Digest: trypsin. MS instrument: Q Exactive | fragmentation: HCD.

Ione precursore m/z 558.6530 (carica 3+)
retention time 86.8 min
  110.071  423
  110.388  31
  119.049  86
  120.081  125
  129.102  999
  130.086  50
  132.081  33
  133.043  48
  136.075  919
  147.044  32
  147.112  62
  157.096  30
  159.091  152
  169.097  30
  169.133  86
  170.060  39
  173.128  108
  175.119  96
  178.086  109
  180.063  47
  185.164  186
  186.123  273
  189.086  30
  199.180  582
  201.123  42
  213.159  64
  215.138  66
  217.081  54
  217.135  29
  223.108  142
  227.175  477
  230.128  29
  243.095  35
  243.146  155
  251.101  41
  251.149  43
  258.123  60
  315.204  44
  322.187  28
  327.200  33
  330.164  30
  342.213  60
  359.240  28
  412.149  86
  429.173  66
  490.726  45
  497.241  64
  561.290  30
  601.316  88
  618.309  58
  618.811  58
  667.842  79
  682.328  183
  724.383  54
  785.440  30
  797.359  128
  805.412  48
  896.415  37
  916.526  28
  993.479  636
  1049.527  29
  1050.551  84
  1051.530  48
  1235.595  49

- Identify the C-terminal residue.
  Arginine, symbol R.

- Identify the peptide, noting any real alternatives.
  ILIVGGKPVDYC(cam)LAR
Chance of being right: 99%

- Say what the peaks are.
  175.119 is y1, 359.240 is y3, 682.328 is y5, 797.359 is y6, 896.415 is y7, 993.479 is y8, 497.241 is y8(2+), 561.290 is y9(2+), 1235.595 is y11, 618.309 is y11(2+), 667.842 is y12(2+), 724.383 is y13(2+), 227.175 is b2, 342.213 is y3-NH3, 199.180 is a2, 129.102 is int VG-CO, 157.096 is int VG, 185.164 is int IV-CO, 186.123 is int GK, 213.159 is int IV, 243.146 is int GGK, 327.200 is int IVGG, 133.043 is C(cam) immonium, 136.075 is Y immonium, 618.811 is y11(2+) M+1

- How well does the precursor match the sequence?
  The m/z should be 558.6518 in theory, so the error is +2.2 ppm.

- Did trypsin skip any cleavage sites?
  It has none.